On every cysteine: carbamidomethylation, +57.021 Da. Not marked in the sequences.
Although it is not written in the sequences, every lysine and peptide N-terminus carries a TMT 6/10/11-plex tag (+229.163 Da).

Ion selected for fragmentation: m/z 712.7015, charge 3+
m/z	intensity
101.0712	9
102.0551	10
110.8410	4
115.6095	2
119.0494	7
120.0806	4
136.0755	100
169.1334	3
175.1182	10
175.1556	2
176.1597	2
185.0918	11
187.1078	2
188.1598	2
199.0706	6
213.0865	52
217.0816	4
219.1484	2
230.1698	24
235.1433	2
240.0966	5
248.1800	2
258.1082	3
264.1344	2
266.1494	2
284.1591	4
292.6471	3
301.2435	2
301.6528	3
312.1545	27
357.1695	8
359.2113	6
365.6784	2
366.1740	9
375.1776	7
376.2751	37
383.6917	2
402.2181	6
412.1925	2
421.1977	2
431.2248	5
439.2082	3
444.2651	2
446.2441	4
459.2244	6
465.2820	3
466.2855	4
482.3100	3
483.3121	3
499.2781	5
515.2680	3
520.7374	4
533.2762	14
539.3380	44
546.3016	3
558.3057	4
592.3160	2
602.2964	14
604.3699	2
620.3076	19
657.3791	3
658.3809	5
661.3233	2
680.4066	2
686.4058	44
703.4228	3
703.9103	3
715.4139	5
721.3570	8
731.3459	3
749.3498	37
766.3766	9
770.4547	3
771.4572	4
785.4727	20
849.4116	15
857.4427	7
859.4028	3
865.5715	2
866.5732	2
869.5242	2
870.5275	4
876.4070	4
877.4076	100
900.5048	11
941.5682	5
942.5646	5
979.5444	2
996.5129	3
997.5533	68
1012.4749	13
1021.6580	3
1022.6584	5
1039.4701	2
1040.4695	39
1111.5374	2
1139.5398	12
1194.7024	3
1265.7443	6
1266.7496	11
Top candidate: ESSSEQYVPDVFYK
Estimated probability: 99%
PTMs: only the fixed ones | Theoretical neutral mass: 2135.0828 Da | Precursor mass error: -0.1 ppm | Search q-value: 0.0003 | Protein: Nuclear protein localization protein 4 homolog (NPLOC4, A0A8V1ADC7) | Residues: 469-482 | Observed mass: 2135.083 Da
Marked peaks:
y1: 376.2751
y2: 539.3380
y3: 686.4058
y4: 785.4727
y5: 900.5048
y6: 997.5533
y6^2+: 499.2781
b1: 359.2113
b2: 446.2441
b3: 533.2762
b4: 620.3076
b5: 749.3498
b6: 877.4076
b7: 1040.4695
b8: 1139.5398
y6-18: 979.5444
b3-18: 515.2680
b4-18: 602.2964
b5-18: 731.3459
b6-18: 859.4028
a4: 592.3160
a5: 721.3570
a6: 849.4116
a7: 1012.4749
a8: 1111.5374
int(PD-28): 185.0918
int(SE-18): 199.0706
int(PD): 213.0865
int(SE): 217.0816
int(EQ-18): 240.0966
int(EQ): 258.1082
int(VPD): 312.1545
int(PDVF): 459.2244
imm Q: 101.0712
imm E: 102.0551
imm F: 120.0806
imm Y: 136.0755
cleaved tag: 230.1698

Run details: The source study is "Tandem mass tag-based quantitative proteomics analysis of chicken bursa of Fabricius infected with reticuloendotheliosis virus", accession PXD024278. Sample organism: Gallus gallus. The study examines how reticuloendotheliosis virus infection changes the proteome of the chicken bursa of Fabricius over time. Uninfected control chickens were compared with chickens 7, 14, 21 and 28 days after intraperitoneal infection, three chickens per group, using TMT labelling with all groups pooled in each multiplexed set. The sample: strain: specific-pathogen-free chicken; material: bursa of Fabricius; fraction: 8. The peptides come from proteins digested with trypsin. MS instrument: Q Exactive Plus | fragmentation: HCD.